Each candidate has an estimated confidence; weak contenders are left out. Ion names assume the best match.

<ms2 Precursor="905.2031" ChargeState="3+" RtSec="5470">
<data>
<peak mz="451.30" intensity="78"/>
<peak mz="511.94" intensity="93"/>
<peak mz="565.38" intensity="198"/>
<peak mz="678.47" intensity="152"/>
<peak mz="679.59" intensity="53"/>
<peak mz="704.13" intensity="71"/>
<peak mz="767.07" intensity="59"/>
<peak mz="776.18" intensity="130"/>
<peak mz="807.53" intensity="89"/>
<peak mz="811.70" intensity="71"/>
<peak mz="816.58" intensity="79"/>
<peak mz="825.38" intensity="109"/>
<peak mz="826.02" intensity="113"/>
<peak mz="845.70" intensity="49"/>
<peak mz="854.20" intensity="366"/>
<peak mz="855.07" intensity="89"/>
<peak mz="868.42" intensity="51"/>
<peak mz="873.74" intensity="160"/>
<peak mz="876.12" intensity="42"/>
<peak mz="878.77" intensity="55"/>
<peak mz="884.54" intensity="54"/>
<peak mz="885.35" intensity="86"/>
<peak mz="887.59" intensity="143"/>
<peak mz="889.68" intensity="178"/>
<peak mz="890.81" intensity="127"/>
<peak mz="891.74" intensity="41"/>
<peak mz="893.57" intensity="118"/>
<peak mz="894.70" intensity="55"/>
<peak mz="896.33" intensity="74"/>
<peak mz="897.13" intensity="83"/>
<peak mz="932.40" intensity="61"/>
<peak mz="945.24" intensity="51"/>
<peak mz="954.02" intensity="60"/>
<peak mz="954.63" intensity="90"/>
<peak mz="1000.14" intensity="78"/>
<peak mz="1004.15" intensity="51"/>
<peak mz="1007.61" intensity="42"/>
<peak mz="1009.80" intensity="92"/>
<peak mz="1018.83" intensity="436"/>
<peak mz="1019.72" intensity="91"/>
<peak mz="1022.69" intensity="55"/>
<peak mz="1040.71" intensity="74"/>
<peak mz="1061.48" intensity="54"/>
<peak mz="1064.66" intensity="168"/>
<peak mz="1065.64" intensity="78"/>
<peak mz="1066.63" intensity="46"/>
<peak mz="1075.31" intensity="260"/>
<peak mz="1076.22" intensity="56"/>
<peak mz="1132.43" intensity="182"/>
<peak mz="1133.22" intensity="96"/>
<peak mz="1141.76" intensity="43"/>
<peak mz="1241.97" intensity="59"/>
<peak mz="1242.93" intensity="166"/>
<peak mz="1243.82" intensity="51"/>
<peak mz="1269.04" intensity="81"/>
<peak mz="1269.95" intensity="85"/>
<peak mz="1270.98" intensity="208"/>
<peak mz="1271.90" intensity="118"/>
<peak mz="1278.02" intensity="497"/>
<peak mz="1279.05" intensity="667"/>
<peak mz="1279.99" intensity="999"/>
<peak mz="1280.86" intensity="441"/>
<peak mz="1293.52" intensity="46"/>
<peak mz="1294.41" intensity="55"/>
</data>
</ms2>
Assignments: [(451.30, "y1+ +K[+304.2071]"), (565.38, "y2+ +N"), (678.47, "y3+ +I"), (807.53, "y4+ +E"), (1007.61, "y6+ +VT"), (1064.66, "y7+ +G"), (893.57, "b2+ +[+304.2071]-RK[+304.2071]"), (1022.69, "b3+ +E"), (704.13, "b7++"), (776.18, "b9++ +GS"), (825.38, "b10++ +V"), (854.20, "b11++ +G"), (954.02, "b13++ +VT"), (1018.83, "b14++ +E"), (1075.31, "b15++ +I"), (1132.43, "b16++ +N"), (1009.80, "b14-H2O++"), (511.94, "b3++ or b9-H2O+++"), (679.59, "y3+ iso1"), (894.70, "b2+ iso1"), (1065.64, "y7+ iso1")]
Candidate: [+304.2071]-RK[+304.2071]EPSSLGSVGVTEINK[+304.2071], probability 99%
Modified residues: a TMTpro tag on the N-terminus, a TMTpro tag on K2 and a TMTpro tag on K17
Formula: C100[13C]21H208N26[15N]6O36
Bond coverage: 10 of 16
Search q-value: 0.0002
Species: Homo sapiens
Order not fixed by the main ion series: R1-K2, P4-L7, G8-S9, V12-T13

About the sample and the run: organism=Homo sapiens. Sample details: strain: HEK293A; material: cells; extract: streptavidin pulldown of biotinylated proteins; multiplexed conditions: Galphaq(Q209L)-TurboID, Galphaq(wild type)-TurboID, TurboID-CaaX control. The proteins underwent trypsin digestion. Instrument used: Orbitrap Fusion. Fragmentation used: CID. Expect fragment mass errors of up to 0.5 m/z.